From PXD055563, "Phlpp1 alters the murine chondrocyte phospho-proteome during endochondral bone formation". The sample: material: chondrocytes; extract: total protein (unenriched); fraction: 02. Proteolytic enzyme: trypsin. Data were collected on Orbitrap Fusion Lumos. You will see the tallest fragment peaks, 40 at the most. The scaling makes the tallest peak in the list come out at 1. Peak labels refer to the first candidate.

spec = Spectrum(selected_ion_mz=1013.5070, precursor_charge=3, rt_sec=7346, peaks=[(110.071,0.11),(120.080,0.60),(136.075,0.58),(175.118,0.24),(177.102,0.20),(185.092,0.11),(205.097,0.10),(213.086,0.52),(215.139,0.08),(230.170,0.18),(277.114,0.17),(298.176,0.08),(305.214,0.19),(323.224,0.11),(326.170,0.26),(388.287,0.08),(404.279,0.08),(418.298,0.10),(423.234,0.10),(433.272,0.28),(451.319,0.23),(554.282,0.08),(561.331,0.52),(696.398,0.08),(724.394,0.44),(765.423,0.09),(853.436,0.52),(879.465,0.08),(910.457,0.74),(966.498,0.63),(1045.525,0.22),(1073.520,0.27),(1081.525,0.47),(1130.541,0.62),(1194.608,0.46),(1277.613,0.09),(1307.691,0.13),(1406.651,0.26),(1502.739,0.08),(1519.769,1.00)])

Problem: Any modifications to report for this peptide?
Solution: Yes, as follows: a TMTpro tag on the N-terminus.

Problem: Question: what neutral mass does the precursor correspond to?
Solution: Using (m/z − 1.00728) × 3, the mass is 3037.499 Da.

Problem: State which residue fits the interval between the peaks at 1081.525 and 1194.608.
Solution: The match is leucine or isoleucine (L/I): gap 113.083, residue mass 113.084.

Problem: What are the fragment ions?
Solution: 175.12 [y1+ +R], 423.23 [y3+ +TF], 765.42 [y6+ +TLQ], 879.47 [y7+ +N], 966.50 [y8+ +S], 1081.53 [y9+ +D], 1194.61 [y10+ +L], 1307.69 [y11+ +I], 433.27 [b1+ +(tmtpro)-Q], 561.33 [b2+ +Q], 724.39 [b3+ +Y], 853.44 [b4+ +E], 910.46 [b5+ +G], 1073.52 [b6+ +Y], 1130.54 [b7+ +G], 1277.61 [b8+ +F], 1406.65 [b9+ +E], 696.40 [a3+], 1045.53 [a6+], 177.10 [int. GF-CO], 185.09 [int. PD-CO], 205.10 [int. GF], 213.09 [int. PD], 215.14 [int. TL], 326.17 [int. IPD], 554.28 [int. PDILD], 120.08 [F immonium], 136.08 [Y immonium], 305.21 [cleaved tag]

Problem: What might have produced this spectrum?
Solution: (tmtpro)-QQYEGYGFEIPDILDSNTLQTFR (confident)

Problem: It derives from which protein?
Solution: Translation machinery-associated protein 16 (Tma16, Q9CR02), residues 122 to 144.